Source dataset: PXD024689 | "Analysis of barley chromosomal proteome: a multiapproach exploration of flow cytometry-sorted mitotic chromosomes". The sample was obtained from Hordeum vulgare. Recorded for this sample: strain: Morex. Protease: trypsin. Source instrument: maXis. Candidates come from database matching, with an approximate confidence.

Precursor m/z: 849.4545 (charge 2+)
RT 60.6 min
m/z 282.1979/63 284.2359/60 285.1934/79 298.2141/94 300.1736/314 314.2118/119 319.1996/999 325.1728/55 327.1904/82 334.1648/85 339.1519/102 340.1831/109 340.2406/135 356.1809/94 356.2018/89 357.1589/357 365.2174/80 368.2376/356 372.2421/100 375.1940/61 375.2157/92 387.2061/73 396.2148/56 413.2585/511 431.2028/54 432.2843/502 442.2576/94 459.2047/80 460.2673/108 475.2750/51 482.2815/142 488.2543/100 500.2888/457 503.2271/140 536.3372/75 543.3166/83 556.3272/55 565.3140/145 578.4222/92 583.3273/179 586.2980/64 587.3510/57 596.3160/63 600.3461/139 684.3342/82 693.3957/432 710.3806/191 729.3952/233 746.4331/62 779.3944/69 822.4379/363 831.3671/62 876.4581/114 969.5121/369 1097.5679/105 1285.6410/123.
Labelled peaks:
y3 +ATK: 319.1996
y4 +L: 432.2843
y6 +NF: 693.3957
y7 +E: 822.4379
y8 +F: 969.5121
y9 +Q: 1097.5679
y11 +ST: 1285.6410
b3 +LIW: 413.2585
b4 +S: 500.2888
b6 +TQ: 729.3952
b7 +F: 876.4581
b4-H2O: 482.2815
b5-H2O: 583.3273
IW internal: 300.1736
IWS internal: 387.2061
IWST internal: 488.2543
WSTQ internal: 503.2271
Best candidate: LIWSTQFENFLATK
Confidence: secure, 99%
Not ruled out: none close
Modifications: none; Calculated mass: 1696.8825 Da; Bond coverage: 8 of 13; Order taken from the database: L1-W3, N9-F10, A12-K14